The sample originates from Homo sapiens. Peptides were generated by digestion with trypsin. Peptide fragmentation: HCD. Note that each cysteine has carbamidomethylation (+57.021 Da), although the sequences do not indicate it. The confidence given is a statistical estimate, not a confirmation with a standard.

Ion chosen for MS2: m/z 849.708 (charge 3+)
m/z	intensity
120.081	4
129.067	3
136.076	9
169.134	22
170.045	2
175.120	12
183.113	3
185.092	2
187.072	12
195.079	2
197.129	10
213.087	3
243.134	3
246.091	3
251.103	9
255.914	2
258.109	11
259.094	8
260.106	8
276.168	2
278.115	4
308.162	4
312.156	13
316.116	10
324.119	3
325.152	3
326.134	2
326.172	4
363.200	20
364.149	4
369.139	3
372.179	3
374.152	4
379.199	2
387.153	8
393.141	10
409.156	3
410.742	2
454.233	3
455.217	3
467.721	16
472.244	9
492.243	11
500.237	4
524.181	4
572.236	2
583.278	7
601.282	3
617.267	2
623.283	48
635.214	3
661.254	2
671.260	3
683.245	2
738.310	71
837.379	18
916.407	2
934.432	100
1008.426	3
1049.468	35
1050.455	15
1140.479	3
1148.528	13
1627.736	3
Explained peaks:
175.120	y1 +R
276.168	y2 +T
363.200	y3 +S
492.243	y4 +E
623.283	y5 +M
738.310	y6 +D
837.379	y7 +V
934.432	y8 +P
467.721	y8²⁺
1049.468	y9 +D
1148.528	y10 +V
129.067	b2 +AG
258.109	b3 +E
387.153	b4 +E
500.237	b5 +L
601.282	b6 +T
1140.479	b10
369.139	b4-H2O
583.278	b6-H2O
1008.426	b9-H2O
472.244	a5
169.134	PV-CO internal
185.092	DP-CO internal
187.072	GE internal
197.129	PV internal
213.087	DP internal
243.134	EL internal
246.091	NM internal
259.094	EE internal
260.106	MQ internal
278.115	YN internal
312.156	VDP internal
316.116	GEE internal
364.149	TFD internal
372.179	EEL internal
374.152	NMQ internal
393.141	DYN internal
409.156	YNM internal
524.181	DYNM internal
572.236	PVDME internal
120.081	imm F
136.076	imm Y
Shortlist:
#1 AGEELTFDYNMQVDPVDMESTR (high)
Modifications: none
Elemental formula: C107H163N27O41S2
Bond coverage: 16 of 21
Source protein: Histone-lysine N-methyltransferase SUV39H1 (SUV39H1, O43463)
Neutral mass: 2546.102 Da
Residues whose order the peaks leave open: A1-G2, F7-N10, M11-Q12